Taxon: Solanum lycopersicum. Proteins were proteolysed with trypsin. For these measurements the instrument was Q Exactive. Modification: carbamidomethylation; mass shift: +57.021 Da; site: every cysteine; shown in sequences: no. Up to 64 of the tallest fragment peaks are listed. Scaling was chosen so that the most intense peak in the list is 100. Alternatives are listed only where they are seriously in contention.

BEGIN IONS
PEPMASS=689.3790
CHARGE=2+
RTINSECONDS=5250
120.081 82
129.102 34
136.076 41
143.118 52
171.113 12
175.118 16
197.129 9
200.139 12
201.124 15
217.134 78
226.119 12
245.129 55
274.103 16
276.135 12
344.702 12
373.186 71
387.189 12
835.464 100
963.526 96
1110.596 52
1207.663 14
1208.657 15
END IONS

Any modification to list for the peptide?
None to report.

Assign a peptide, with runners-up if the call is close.
GLPFQFPTTITR
ID confidence: 99%

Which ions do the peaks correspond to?
175.118,y(1)
344.702,y(6)(2+)
835.464,y(7)
963.526,y(8)
1110.596,y(9)
1207.663,y(10)
171.113,b(2)
143.118,a(2)
217.134,PF-28 internal
245.129,PF internal
276.135,FQ internal
373.186,PFQ internal
120.081,imm F
1208.657,y(10) isotope

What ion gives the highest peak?
The identity of the m/z 835.464 peak is y(7): the last 7 residues (FPTTITR), charge 1+.

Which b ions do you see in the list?
b2.

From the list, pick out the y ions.
y1, y6, y7, y8, y9 and y10.